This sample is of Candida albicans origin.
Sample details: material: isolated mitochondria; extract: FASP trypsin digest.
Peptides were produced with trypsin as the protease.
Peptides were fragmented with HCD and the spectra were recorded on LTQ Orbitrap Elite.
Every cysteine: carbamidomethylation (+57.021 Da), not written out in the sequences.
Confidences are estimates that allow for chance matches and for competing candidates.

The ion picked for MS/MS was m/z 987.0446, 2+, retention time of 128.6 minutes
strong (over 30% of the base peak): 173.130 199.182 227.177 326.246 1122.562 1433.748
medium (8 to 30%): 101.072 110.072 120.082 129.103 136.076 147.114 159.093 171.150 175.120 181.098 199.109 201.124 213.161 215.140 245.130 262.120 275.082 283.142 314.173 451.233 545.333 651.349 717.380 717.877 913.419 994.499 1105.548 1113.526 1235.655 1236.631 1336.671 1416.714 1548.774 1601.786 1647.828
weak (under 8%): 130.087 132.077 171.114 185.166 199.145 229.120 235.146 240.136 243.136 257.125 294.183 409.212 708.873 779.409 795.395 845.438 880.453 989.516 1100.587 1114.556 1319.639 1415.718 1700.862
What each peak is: 175.12 is y(1) | 451.23 is y(3) | 651.35 is y(5) | 779.41 is y(6) | 880.45 is y(7) | 994.50 is y(8) | 1122.56 is y(9) | 1235.66 is y(10) | 1433.75 is y(12) | 717.38 is y(12)++ | 1548.77 is y(13) | 227.18 is b(2) | 326.25 is b(3) | 1416.71 is y(12)-NH3 | 199.18 is a(2) | 171.11 is internal-PT-CO | 171.15 is internal-VV-CO | 173.13 is internal-SL-CO | 181.10 is internal-PT-H2O | 185.17 is internal-LV-CO | 199.11 is internal-PT | 199.15 is internal-VV | 201.12 is internal-SL | 213.16 is internal-LV | 215.14 is internal-TI | 314.17 is internal-VVD | 101.07 is Imm-Q | 120.08 is Imm-F | 717.88 is y(12)++ 13C
Possible identities:
  LLVVDPTIQNTQSLFER (prob. 0.99)
Modified residues: none
Calculated mass: 1972.0629 Da
Backbone bonds with an ion: 12 of 16
Taxon: Candida albicans
Stretches of unproven order: P6-T7, S13-L14, F15-E16